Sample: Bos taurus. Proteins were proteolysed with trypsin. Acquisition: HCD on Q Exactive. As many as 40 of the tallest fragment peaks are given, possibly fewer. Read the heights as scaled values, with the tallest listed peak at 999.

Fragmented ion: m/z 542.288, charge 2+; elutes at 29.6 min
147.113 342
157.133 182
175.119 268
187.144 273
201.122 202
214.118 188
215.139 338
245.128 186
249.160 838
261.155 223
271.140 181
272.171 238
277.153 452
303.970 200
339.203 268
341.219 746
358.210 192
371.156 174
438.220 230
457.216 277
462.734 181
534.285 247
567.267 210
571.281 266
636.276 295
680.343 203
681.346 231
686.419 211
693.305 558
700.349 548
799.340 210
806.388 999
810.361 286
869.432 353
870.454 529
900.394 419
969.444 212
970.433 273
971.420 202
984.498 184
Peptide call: VNGLTEEPPK (0.99)
Calculated monoisotopic mass: 1082.5608 Da; Explained intensity: 22%; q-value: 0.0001; From protein: GATA zinc finger domain containing 2A (GATAD2A, A0A3S5ZPD8); Location: 122-131; Organism: Bos taurus; Measured neutral mass: 1082.561 Da; Order not shown by the fragments: T5-E7
Annotation:
147.11 → y1
214.12 → b2
271.14 → b3
341.22 → y3
700.35 → y6
870.45 → y8
984.50 → y9